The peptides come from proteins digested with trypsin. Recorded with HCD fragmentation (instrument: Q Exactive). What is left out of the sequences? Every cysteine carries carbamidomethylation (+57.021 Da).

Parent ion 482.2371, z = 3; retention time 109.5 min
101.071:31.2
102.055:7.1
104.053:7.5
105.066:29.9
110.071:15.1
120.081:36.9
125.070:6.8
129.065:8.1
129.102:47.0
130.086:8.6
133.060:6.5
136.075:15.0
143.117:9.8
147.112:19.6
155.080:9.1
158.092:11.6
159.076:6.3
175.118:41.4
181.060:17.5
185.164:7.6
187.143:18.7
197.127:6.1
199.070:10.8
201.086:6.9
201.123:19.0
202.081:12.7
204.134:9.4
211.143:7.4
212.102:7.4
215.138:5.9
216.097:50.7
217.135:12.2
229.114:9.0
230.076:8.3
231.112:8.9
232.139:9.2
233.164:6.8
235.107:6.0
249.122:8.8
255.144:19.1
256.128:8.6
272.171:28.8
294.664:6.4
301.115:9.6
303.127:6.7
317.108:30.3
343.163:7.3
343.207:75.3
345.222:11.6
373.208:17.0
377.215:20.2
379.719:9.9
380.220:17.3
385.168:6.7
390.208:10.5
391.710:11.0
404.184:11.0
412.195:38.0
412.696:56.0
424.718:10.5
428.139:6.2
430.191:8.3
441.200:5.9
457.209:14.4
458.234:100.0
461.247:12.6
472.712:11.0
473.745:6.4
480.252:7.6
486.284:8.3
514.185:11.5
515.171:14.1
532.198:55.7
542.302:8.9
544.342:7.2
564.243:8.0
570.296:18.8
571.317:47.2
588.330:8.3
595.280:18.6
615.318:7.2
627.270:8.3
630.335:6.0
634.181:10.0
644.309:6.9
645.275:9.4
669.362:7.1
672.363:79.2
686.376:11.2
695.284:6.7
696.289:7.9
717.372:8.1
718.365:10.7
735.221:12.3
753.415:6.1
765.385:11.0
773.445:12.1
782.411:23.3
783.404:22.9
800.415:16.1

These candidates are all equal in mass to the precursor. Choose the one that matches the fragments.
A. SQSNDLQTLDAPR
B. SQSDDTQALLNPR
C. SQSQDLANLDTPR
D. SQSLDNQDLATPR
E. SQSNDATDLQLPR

Final answer: A, SQSNDLQTLDAPR. The counts of b and y ions that match are 11 for A, 5 for B, 5 for C, 8 for D and 6 for E.

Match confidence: 99%
Explained peaks: immonium Q (101.071), y1-NH3 (158.092), y1 (175.118), b2-NH3 (199.070), b2 (216.097), y2-NH3 (255.144), y2 (272.171), b3 (303.127), internal SND (317.108), y3 (343.207), y7-H2O++ (391.710), internal SNDL (430.191), y4 (458.234), b5-H2O (514.185), b5-NH3 (515.171), b5 (532.198), y5 (571.317), b6-H2O (627.270), b6 (645.275), y6 (672.363), y7-H2O (782.411), y7 (800.415)